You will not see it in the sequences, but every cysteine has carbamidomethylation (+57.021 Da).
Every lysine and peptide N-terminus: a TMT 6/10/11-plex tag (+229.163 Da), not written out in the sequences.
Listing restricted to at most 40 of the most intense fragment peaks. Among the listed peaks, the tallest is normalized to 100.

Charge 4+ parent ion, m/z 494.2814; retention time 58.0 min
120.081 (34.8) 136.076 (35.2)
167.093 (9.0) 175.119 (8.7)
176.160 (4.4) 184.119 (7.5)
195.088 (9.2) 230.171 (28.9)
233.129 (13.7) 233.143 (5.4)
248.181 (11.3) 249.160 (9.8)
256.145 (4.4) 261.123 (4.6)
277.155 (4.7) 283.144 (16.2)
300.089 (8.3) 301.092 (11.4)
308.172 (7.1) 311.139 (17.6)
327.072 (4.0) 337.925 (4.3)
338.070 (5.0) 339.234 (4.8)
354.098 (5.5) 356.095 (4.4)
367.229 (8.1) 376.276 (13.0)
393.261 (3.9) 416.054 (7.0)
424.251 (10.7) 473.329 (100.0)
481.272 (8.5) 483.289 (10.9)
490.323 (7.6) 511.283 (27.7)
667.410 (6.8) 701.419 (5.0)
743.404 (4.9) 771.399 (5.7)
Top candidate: HGSPYFYLLGHPK 99%
Mods: only the fixed ones
Molecular formula: C90[13C]8H142N20[15N]2O21
Calculated monoisotopic mass: 1973.0929 Da
Cleavages seen: 7 of 12
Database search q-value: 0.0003
Stretches of unproven order: P4-Y5, F6-L9, G10-H11
Labelled peaks: 376.276 y1; 473.329 y2; 667.410 y4; 367.229 b1; 184.119 b1++; 424.251 b2; 511.283 b3; 256.145 b3++; 771.399 b5; 339.234 a1; 483.289 a3; 743.404 a5; 167.093 internal GH-CO; 195.088 internal GH; 233.129 internal PY-CO; 249.160 internal YL-CO; 261.123 internal PY; 277.155 internal YL; 283.144 internal YF-CO; 308.172 internal LGH; 311.139 internal YF; 120.081 immonium F; 136.076 immonium Y; 230.171 whole tag

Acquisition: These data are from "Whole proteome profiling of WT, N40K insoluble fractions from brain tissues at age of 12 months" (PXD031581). The origin of the sample is Mus musculus. Experimental condition: run type: fraction series; material: hippocampus; time: 12 months of age; extract: RIPA-insoluble fraction (8 M urea, 2% SDS); tmt mix: wild type and N40K transgenic; fraction: 34. Cleaved with trypsin. Precursors were fragmented using HCD; instrument: Q Exactive HF.